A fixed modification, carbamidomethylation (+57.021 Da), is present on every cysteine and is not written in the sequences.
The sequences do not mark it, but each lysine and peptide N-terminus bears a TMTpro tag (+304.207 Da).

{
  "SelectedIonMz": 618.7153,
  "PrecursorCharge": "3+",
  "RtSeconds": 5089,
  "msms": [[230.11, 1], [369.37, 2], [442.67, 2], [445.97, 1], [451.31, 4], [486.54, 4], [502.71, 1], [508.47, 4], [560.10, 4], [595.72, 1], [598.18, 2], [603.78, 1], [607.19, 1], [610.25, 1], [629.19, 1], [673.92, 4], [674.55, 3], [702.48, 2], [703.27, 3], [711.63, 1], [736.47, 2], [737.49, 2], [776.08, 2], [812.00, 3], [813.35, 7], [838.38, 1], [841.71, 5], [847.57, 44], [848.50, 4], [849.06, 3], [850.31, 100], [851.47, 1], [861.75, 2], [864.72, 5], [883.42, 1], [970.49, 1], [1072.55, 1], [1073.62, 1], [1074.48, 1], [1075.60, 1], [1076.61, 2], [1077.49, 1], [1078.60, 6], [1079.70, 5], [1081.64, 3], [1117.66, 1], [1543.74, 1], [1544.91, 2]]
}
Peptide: KFSFDLGK - good
Mods: only the fixed ones | Formula: C69[13C]21H143N13[15N]6O21 | Theoretical neutral mass: 1853.1233 Da | Cleavages seen: 5 of 7 | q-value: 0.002 | Protein: Peptidyl-prolyl cis-trans isomerase FKBP4 (Fkbp4, P30416) | Species: Mus musculus | Measured neutral mass: 1853.124 Da | Specificity: one end was not made by the enzyme | Stretches of unproven order: F2-S3, D5-L6
Peak identities: y1 (451.31); y2 (508.47); y4 (736.47); y7 (1117.66); b3 2+ (486.54); b4 2+ (560.10); b6 2+ (673.92); b7 2+ (702.48)

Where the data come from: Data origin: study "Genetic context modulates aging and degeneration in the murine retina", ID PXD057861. Source species: Mus musculus. Proteomics part of a multi-omics study of retinal aging across nine genetically diverse mouse strains (C57BL/6J, 129S1/SvImJ, NZO/HlLtJ, WSB/EiJ, CAST/EiJ, PWK/PhJ, NOD/ShiLtJ, A/J, BALB/cJ) at 4, 12 and 18+ months in both sexes. Retinal samples were randomized into TMTpro 16-plex multiplexes with a pooled carrier channel, so each run mixes strains and ages. Recorded for this sample: material: retina; mixed conditions: nine mouse strains at 4, 12 and 18 months, both sexes, plus pooled carrier channel. Proteolytic enzyme: trypsin. Instrument: Orbitrap Eclipse; fragmentation: CID. The fragment scans are low resolution (about ±0.5 m/z).